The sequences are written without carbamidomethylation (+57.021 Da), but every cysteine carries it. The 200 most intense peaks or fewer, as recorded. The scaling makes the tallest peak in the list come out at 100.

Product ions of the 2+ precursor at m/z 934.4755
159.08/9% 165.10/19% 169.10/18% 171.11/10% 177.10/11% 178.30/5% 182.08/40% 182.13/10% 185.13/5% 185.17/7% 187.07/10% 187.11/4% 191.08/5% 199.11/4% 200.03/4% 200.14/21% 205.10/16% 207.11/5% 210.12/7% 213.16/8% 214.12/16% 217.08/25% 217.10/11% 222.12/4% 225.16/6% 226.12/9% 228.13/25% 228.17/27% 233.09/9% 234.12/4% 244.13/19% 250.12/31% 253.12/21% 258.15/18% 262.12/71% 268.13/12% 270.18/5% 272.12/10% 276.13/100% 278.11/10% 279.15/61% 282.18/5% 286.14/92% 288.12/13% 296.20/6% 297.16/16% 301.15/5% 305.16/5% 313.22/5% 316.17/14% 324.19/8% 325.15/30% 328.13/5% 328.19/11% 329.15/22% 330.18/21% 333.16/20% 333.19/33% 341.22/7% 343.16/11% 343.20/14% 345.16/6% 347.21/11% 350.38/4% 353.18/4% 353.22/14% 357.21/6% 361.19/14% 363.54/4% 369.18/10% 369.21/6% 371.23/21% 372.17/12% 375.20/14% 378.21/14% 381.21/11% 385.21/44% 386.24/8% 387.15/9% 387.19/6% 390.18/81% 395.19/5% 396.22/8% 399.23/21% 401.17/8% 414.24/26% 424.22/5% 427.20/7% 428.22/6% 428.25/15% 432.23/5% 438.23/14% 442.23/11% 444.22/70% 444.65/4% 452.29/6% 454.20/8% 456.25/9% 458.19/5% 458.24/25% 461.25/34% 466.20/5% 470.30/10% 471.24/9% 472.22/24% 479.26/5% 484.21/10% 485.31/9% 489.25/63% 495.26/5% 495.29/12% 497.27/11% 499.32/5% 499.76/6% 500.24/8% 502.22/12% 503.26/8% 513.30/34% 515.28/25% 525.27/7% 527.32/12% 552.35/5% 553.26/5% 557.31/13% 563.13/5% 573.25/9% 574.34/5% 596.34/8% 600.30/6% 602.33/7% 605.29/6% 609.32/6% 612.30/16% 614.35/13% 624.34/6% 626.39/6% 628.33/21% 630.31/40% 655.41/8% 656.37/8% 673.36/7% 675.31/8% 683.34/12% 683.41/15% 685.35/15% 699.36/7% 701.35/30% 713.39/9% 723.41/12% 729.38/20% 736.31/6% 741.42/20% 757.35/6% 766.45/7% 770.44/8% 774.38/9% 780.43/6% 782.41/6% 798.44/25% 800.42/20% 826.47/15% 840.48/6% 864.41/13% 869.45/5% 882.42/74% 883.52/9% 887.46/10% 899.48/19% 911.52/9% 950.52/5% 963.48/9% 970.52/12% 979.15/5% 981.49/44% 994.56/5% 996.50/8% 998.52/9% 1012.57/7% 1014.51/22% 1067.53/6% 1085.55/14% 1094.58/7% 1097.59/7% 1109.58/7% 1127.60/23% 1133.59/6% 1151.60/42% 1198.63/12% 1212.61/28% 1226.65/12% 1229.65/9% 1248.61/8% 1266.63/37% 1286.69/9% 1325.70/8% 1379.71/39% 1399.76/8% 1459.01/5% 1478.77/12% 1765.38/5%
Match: GGFQVIDGIVKDGLTDAY, probability 0.99
PTMs: none
Formula: C84H130N20O28
Matched intensity: 34%
Bonds covered: 13 of 17
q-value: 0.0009
Source protein: Acetyl-CoA acetyltransferase homolog, mitochondrial (kat-1, Q22100)
Residues: 153-170
Taxon: Caenorhabditis elegans
Precursor neutral mass: 1866.936 Da
Residues the ladder does not order: G1-F3, K11-D12, T15-D16
Matched peaks: 182.08 -> y1, 234.12 -> a3, 253.12 -> y2, 262.12 -> b3, 270.18 -> internal GIV, 286.14 -> internal IDG, 288.12 -> internal TDA, 301.15 -> internal KDG, 328.19 -> internal VID, 333.16 -> internal GFQ, 341.22 -> internal QVI, 343.20 -> internal VKD, 372.17 -> b4-H2O, 375.20 -> internal FQV, 385.21 -> internal VIDG, 387.19 -> internal DGLT, 390.18 -> b4, 399.23 -> internal IDGI, 414.24 -> internal KDGL, 432.23 -> internal GFQV, 456.25 -> internal QVID, 461.25 -> a5, 471.24 -> b5-H2O, 472.22 -> b5-NH3, 489.25 -> b5, 574.34 -> a6, 602.33 -> b6, 736.31 -> y7-H2O, 757.35 -> b8-NH3, 774.38 -> b8, 864.41 -> y8-H2O, 869.45 -> b9-H2O, 882.42 -> y8, 887.46 -> b9, 963.48 -> y9-H2O, 981.49 -> y9, 1094.58 -> y10, 1133.59 -> y11-H2O, 1151.60 -> y11, 1229.65 -> b12, 1248.61 -> y12-H2O, 1266.63 -> y12, 1286.69 -> b13, 1379.71 -> y13, 1399.76 -> b14, 1478.77 -> y14

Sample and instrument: The biological material was derived from Caenorhabditis elegans. Experimental condition: strain: syp-4::ha(ie29); gfp::cosa-1(meIs8); genotype: HA-tagged SYP-4, GFP-tagged COSA-1; material: meiotic nuclei from germline; time: young adult (48 hours after L1); medium: peptone-enriched nematode growth medium with E. coli OP50; treatment: bait: anti-HA antibody (SYP-4::HA); extract: anti-HA immunoprecipitation, in-gel digestion. Peptides were produced with chymotrypsin as the protease.